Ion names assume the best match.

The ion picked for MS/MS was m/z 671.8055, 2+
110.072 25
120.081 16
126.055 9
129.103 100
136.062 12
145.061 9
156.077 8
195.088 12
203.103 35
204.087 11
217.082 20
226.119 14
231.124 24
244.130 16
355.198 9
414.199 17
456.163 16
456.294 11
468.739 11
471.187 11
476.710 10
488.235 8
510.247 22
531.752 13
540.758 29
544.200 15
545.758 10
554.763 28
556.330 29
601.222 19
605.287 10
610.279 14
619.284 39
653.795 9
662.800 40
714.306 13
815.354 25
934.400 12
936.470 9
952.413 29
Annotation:
m/z 662.800: precursor-18(2+)
m/z 619.284: b11(2+)
m/z 952.413: y9
m/z 540.758: y10(2+)
m/z 554.763: b10(2+)
m/z 110.072: immonium H
m/z 815.354: y8
m/z 510.247: b4-18
m/z 217.082: y2-18
m/z 601.222: y6
m/z 244.130: internal DK
m/z 120.081: immonium F
m/z 544.200: y5
m/z 610.279: b11-18(2+)
m/z 531.752: y10-18(2+)
m/z 714.306: y7
m/z 195.088: internal GH
m/z 934.400: y9-18
m/z 468.739: b8(2+)
m/z 545.758: b10-18(2+)
m/z 476.710: y9(2+)
m/z 936.470: b8
Peptide call: FDKHTLGHGDES, very strong
Formula: C57H83N17O21
Theoretical neutral mass: 1341.5949 Da
Mass error: +1.1 ppm
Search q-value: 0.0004
Protein: Ferritin heavy chain (Fth1, P09528)
Location: 171-182
Observed mass: 1341.596 Da

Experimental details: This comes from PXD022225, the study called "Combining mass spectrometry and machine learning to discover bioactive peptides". This sample is of Mus musculus origin. The peptides under study were measured in the absence of a protease digestion step. Fragmentation = HCD.